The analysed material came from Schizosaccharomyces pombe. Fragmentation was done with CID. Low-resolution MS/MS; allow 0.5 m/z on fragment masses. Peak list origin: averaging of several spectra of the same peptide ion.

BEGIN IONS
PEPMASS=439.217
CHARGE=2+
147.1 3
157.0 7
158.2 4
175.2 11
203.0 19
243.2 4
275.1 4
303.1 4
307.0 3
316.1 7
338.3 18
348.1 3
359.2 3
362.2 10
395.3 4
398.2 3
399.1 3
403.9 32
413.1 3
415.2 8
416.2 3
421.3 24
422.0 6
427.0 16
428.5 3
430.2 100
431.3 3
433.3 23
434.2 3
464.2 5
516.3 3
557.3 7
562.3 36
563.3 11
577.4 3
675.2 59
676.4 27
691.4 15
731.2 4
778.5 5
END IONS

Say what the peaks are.
* 147.1 = y1 +K
* 275.1 = y3 +GA
* 362.2 = y4 +S
* 433.3 = y5 +A
* 562.3 = y6 +E
* 675.2 = y7 +L
* 338.3 = y7 2+
* 203.0 = b2 +SD
* 316.1 = b3 +L
* 516.3 = b5 +EA
* 731.2 = b8 +SGA
* 415.2 = y5-H2O
* 427.0 = b4-H2O
* 430.2 = precursor-H2O 2+
* 434.2 = y5 M+1
* 563.3 = y6 M+1

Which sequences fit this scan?
SDLEASGAK (high)

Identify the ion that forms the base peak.
m/z 430.2 represents precursor-H2O 2+, namely the whole peptide after loss of water.